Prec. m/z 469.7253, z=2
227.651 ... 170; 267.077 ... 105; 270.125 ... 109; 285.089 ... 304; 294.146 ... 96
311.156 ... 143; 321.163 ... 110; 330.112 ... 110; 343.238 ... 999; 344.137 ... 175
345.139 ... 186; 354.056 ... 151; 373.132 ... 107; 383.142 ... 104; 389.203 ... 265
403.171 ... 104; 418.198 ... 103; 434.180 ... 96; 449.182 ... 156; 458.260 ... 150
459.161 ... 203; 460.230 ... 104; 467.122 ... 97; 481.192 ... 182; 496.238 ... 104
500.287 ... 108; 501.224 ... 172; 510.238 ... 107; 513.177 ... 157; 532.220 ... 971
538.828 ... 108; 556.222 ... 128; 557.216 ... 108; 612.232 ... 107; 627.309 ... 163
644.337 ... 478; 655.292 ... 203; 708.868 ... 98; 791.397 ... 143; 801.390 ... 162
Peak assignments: 343.238 is y3 +PVK, 458.260 is y4 +D, 644.337 is y5 +W, 791.397 is y6 +F, 481.192 is b3 +M[Oxidation]FW, 627.309 is y5-NH3, 532.220 is b4-CH4SO, 449.182 is int FWD
Possible peptides:
1) M[Oxidation]FWDPVK	0.98
Modifications: oxidation on M1
Error: -0.8 ppm
Share of listed intensity explained: 42%
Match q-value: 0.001

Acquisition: Proteolysis: trypsin. The instrument in this experiment was timsTOF Pro.